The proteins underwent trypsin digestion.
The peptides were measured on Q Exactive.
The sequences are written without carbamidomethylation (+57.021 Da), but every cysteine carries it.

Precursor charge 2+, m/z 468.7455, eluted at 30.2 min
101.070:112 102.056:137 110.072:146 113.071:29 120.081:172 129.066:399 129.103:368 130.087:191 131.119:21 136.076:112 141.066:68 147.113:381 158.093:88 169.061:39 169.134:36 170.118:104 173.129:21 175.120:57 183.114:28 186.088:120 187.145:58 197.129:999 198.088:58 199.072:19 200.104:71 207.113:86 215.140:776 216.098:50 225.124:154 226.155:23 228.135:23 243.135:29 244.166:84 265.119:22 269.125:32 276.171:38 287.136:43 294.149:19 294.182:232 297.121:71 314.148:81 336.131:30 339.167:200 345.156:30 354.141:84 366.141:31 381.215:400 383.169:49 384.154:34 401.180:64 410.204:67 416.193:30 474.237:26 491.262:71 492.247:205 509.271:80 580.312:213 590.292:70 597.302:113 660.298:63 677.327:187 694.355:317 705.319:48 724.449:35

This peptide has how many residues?
Peptide length = 8 residues.

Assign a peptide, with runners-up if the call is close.
EINAQSFK
Certainty: secure, 99%

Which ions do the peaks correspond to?
101.070 (immonium Q), 102.056 (a1), 120.081 (immonium F), 129.103 (y1-H2O), 130.087 (y1-NH3), 147.113 (y1), 158.093 (int. NA-CO), 186.088 (int. NA), 198.088 (int. QS-H2O), 200.104 (int. AQ), 215.140 (a2), 216.098 (int. QS), 225.124 (b2-H2O), 228.135 (int. IN), 243.135 (b2), 269.125 (int. AQS-H2O), 276.171 (y2-H2O), 287.136 (int. AQS), 294.182 (y2), 314.148 (int. NAQ), 339.167 (b3-H2O), 381.215 (y3), 401.180 (int. NAQS), 410.204 (b4-H2O), 491.262 (y4-H2O), 492.247 (y4-NH3), 509.271 (y4), 580.312 (y5), 677.327 (y6-NH3), 694.355 (y6)

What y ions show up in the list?
y1, y2, y3, y4, y5 and y6.

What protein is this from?
Threonine--tRNA ligase (thrS, A0A0B7GZ01, Treponema phagedenis), residues 130 to 137; the same sequence is also encoded elsewhere (other genes: 1).